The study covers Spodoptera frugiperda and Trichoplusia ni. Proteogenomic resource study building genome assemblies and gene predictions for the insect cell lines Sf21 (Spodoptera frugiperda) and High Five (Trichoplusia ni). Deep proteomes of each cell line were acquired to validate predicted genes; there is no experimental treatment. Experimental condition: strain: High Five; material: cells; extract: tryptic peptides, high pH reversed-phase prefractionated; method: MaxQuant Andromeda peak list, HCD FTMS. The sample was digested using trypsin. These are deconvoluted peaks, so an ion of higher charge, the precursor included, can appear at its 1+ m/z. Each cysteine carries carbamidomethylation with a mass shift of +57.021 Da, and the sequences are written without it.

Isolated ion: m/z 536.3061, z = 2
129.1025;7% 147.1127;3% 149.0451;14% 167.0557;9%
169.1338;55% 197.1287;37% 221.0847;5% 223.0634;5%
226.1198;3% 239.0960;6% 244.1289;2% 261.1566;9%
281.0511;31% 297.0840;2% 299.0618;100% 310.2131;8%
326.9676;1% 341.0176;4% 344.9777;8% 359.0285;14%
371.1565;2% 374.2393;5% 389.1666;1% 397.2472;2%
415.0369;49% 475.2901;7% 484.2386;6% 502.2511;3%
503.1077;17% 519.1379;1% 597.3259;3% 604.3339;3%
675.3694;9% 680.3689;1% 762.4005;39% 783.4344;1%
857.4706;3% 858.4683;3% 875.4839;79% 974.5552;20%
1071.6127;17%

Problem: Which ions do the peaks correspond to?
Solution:
129.1025 → y1-H2O+
147.1127 → y1+
169.1338 → a2+
197.1287 → b2+
244.1289 → y2-NH3+
261.1566 → y2+
310.2131 → b3+
374.2393 → y3+
389.1666 → int. SAET
397.2472 → b4+
475.2901 → y4+
597.3259 → b6+
604.3339 → y5+
675.3694 → y6+
680.3689 → b7-H2O+
762.4005 → y7+
857.4706 → y8-H2O+
858.4683 → y8-NH3+
875.4839 → y8+
974.5552 → y9+
1071.6127 → parent+

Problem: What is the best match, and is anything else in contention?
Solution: PVLSAETLNK, confident, 99%

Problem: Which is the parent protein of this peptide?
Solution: Inner centromere protein A (LOC118279359, A0A9R0EX70, Spodoptera frugiperda), residues 558 to 567 (shared; other genes: 2).

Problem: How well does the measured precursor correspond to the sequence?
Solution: The deviation from the calculated m/z of 536.3059 is +0.4 ppm.